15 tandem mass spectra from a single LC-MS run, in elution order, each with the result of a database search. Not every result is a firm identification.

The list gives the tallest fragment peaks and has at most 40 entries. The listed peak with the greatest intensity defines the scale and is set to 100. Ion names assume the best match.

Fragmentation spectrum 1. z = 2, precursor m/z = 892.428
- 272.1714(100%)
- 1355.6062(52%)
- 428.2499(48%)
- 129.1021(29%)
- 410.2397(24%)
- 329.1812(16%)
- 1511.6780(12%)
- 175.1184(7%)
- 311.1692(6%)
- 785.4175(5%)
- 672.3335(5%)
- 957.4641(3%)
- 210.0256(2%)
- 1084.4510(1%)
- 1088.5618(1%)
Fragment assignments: 175.1184 y1, 272.1714 y2, 311.1692 b3-H2O, 329.1812 b3, 410.2397 b4-H2O, 428.2499 b4, 672.3335 y6, 785.4175 y7, 957.4641 y9, 1355.6062 y13, 1511.6780 b15
Best hit: EAKVPDADGDIPTSDPR isolated at M+1
Est. probability: 85%

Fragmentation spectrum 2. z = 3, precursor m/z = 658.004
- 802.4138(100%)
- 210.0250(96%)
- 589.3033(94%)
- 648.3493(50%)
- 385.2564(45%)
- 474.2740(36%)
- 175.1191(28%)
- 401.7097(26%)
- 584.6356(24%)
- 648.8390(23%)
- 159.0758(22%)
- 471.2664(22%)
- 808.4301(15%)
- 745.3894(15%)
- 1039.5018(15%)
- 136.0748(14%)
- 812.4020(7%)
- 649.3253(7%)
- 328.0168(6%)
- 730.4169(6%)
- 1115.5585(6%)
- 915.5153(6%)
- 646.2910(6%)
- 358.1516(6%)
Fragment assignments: 136.0748 Y immonium, 159.0758 GT internal, 358.1516 b3, 401.7097 y8(2+), 474.2740 y4, 589.3033 y5, 745.3894 y7, 802.4138 y8, 812.4020 b8, 915.5153 y9, 1039.5018 b11-H2O
Best hit: GYHGVNIAGTSLGGVN[+0.9840]GNRK
Est. probability: 90%

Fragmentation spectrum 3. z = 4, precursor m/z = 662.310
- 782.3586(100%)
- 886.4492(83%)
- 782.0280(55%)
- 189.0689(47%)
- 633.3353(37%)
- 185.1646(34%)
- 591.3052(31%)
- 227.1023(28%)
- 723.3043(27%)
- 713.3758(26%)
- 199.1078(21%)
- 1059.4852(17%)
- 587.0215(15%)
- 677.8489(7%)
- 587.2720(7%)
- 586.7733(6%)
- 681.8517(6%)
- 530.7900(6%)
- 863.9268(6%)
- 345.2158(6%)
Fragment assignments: 189.0689 b2, 586.7733 y20(4+), 587.0215 y20(4+) 13C, 587.2720 y20(4+) 13C2, 681.8517 y12(2+), 782.0280 y20(3+), 782.3586 y20(3+) 13C, 863.9268 y15(2+), 1059.4852 y18(2+)
Best hit: MGLPEEDFNSYATHRGDHLTAQR isolated at M+1
Est. probability: 60%

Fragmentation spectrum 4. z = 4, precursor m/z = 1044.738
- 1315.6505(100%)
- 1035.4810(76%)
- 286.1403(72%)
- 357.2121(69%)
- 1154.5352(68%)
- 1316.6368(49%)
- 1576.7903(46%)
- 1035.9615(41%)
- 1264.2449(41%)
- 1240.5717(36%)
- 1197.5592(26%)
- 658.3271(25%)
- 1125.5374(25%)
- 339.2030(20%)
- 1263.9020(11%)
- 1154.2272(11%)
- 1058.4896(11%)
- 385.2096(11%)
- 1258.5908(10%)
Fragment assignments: 286.1403 b3, 357.2121 a4, 385.2096 b4, 658.3271 y12(2+), 1263.9020 y36(3+), 1264.2449 y36(3+) 13C, 1315.6505 y12
Best hit: LDGVAEESSNGWNNAGTGHSALAELNYTPEDKDGNVNISK isolated at M+2
Est. probability: 45%
Close rivals: LDGVAEESSN[+0.9840]GWNNAGTGHSALAELNYTPEDKDGNVNISK isolated at M+1 [10%]

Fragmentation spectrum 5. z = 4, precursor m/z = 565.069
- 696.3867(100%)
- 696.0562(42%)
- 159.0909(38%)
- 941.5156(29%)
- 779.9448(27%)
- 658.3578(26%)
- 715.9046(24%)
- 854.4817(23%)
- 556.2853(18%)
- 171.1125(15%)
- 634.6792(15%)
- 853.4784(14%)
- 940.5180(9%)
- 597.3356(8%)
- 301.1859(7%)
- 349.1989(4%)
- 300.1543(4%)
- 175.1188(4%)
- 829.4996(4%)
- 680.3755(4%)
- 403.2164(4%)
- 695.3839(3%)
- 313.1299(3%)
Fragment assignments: 171.1125 b2, 300.1543 LAD internal, 301.1859 y3, 634.6792 y17(3+), 658.3578 y18(3+), 680.3755 y12(2+), 696.0562 y19(3+), 696.3867 y19(3+) 13C, 715.9046 y13(2+), 779.9448 y14(2+), 829.4996 y15(2+)
Best hit: GILADEVKAGDIVIIRYEGPK isolated at M+1
Est. probability: 90%

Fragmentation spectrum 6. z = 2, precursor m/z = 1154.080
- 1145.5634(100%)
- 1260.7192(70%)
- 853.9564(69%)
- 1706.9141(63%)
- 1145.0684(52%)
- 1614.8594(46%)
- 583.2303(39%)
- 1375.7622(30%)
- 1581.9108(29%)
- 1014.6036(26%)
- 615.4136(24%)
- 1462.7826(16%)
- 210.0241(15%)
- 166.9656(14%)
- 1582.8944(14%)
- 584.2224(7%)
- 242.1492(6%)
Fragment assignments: 242.1492 b2, 583.2303 b5-H2O, 584.2224 b5-NH3, 615.4136 y6, 853.9564 y16(2+), 1014.6036 y10, 1145.0684 prec-H2O(2+), 1145.5634 prec-NH3(2+), 1260.7192 y12, 1375.7622 y13, 1462.7826 y14, 1706.9141 y16
Best hit: QLEDDPFSN[+0.9840]FVAVNDKGAIVK
Est. probability: 90%

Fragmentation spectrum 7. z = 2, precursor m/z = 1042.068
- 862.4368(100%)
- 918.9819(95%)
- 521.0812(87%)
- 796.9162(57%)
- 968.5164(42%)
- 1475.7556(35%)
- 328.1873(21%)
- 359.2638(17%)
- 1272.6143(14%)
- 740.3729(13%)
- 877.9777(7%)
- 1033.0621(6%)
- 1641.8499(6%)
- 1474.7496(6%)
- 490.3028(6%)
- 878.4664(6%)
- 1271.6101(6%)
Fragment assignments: 328.1873 b3, 359.2638 y3, 490.3028 y4, 740.3729 b13(2+), 796.9162 b14(2+), 862.4368 b15(2+), 877.9777 y15(2+), 918.9819 b16(2+), 968.5164 b17(2+), 1033.0621 prec-NH3(2+), 1641.8499 y14
Best hit: LVDLSESAHIERELMLVK isolated at M+1
Est. probability: 90%

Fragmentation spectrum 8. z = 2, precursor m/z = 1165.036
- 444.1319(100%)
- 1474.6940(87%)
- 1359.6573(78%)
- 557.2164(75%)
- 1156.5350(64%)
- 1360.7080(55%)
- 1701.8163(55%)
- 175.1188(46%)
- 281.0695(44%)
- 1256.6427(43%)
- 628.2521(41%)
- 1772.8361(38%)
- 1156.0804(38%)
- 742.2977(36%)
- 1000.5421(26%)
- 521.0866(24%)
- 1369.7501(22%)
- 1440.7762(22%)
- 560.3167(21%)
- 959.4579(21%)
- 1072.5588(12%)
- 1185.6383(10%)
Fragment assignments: 175.1188 y1, 281.0695 b2, 444.1319 b3, 557.2164 b4, 560.3167 y5, 628.2521 b5, 742.2977 b6, 1156.5350 prec-NH3(2+), 1359.6573 y12, 1474.6940 y13, 1701.8163 y15, 1772.8361 y16
Best hit: C[+39.9949]HYLANIDGSEFHELSANLR
Est. probability: 40%

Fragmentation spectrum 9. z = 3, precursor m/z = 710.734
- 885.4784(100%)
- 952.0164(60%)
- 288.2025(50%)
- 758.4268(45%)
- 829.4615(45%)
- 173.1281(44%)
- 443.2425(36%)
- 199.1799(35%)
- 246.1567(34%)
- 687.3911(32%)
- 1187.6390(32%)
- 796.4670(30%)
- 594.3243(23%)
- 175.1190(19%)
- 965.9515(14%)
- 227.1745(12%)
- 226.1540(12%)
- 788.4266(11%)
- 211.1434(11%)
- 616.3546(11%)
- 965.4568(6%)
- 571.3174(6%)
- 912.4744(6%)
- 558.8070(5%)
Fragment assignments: 175.1190 y1, 199.1799 a2, 227.1745 b2, 558.8070 b9(2+), 571.3174 y11(2+), 594.3243 b10(2+), 616.3546 y5, 687.3911 y6, 758.4268 y7, 829.4615 y8, 952.0164 y17(2+), 1187.6390 b10
Best hit: LLFTDRLEQALAAAQANKR isolated at M+1
Est. probability: 99%

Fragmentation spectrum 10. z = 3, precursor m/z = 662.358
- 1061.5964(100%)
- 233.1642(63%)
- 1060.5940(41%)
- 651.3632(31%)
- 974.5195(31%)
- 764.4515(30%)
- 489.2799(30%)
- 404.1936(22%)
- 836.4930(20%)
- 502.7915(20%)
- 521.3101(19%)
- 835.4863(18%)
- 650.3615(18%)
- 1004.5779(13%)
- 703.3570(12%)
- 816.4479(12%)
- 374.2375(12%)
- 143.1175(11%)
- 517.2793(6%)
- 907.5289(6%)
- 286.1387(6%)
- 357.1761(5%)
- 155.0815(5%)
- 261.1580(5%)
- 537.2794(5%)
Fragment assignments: 143.1175 a2, 286.1387 b3, 357.1761 b4, 703.3570 y6, 816.4479 y7, 974.5195 y9
Best hit: GLDALLSGPSVSALEEQAVK isolated at M+1
Est. probability: 90%

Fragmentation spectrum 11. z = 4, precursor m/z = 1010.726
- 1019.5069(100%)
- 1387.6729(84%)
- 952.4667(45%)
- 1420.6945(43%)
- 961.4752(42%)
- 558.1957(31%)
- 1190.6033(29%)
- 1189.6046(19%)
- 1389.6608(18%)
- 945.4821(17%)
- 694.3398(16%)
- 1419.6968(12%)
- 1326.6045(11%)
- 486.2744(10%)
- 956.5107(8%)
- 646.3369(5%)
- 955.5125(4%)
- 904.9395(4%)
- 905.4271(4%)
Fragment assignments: 558.1957 PGC[+57.0215]QD internal, 646.3369 y6, 694.3398 y13(2+), 904.9395 b15(2+), 945.4821 y9, 952.4667 b16-H2O(2+), 961.4752 b16(2+), 1387.6729 y13
Best hit: FVRDELLGYEAHYQSLPGC[+57.0215]QDATPDMVDAILEEGAK isolated at M+2
Est. probability: 45%
Close rivals: FVRDELLGYEAHYQSLPGC[+57.0215]Q[+0.9840]DATPDMVDAILEEGAK isolated at M+1 [10%]

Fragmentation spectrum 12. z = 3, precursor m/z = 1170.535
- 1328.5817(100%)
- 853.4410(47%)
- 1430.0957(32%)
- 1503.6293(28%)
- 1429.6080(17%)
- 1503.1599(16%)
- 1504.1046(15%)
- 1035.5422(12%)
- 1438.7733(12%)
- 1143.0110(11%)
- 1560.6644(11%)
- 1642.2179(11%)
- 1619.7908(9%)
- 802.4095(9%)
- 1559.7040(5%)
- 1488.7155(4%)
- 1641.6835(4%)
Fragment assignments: 802.4095 y7, 853.4410 b7, 1143.0110 y18(2+), 1328.5817 y21(2+), 1429.6080 y23(2+), 1503.1599 y24(2+), 1559.7040 y25(2+), 1619.7908 y13
Best hit: KVYLFSDPNC[+57.0215]PYC[+57.0215]NMFWEQARPWVESGK isolated at M+1
Est. probability: 90%

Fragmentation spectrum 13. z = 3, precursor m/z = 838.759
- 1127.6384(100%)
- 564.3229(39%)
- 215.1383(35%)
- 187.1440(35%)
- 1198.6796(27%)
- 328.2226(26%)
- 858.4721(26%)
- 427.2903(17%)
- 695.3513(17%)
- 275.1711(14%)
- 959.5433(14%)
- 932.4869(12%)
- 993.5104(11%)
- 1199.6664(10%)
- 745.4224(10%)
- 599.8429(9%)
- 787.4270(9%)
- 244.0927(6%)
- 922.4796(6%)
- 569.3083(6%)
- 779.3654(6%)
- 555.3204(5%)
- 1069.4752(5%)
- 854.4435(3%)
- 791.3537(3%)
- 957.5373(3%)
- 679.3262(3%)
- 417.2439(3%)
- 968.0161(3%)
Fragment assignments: 275.1711 y2, 417.2439 y4, 679.3262 b13(2+), 779.3654 b15(2+), 787.4270 y8, 858.4721 y9, 957.5373 y10
Best hit: VGEGIEKPVDDFAAEVAAQ[+0.9840]VAAAKQ
Est. probability: 85%

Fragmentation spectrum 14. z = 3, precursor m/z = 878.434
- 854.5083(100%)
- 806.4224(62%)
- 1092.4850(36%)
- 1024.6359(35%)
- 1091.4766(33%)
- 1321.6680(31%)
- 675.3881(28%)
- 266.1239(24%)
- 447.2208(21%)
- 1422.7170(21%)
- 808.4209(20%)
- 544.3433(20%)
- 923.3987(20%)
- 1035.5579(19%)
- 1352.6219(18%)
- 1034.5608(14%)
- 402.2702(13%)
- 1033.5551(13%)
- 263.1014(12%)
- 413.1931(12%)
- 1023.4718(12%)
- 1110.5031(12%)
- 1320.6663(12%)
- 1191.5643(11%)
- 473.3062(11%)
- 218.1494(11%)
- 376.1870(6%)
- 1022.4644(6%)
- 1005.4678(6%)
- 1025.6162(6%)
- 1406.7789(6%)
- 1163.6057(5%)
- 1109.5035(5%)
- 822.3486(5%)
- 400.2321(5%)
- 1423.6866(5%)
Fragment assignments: no assignments
Best hit: no reliable match

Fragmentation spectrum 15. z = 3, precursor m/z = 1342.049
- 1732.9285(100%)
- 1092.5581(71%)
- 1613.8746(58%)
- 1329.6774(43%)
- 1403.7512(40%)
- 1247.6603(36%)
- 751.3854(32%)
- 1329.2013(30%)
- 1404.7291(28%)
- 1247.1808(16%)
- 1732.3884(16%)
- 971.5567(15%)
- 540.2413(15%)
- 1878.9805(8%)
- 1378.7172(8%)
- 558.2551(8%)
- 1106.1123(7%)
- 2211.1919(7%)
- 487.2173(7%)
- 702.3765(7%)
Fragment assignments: 487.2173 b6, 540.2413 b7-H2O, 558.2551 b7, 702.3765 y13(2+), 751.3854 y7, 1092.5581 y10, 1247.1808 y24(2+), 1403.7512 y13, 1613.8746 y15
Best hit: SEAAGAAPQLSLAVVYPGEPGVTLEPLPTLPLMPEVGHGR isolated at M+3
Est. probability: 45%
Close rivals: SEAAGAAPQ[+0.9840]LSLAVVYPGEPGVTLEPLPTLPLMPEVGHGR isolated at M+2 [15%]

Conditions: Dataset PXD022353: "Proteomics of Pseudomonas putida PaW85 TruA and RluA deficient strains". The analysed material came from Pseudomonas putida KT2440. Recorded for this sample: strain: PaW85 (KT2440 isogenic); material: whole cells; genotype: wild type; medium: M9 glucose + casamino acids; time: mid-log phase. The protease here was trypsin. Which instrument? LTQ Orbitrap XL.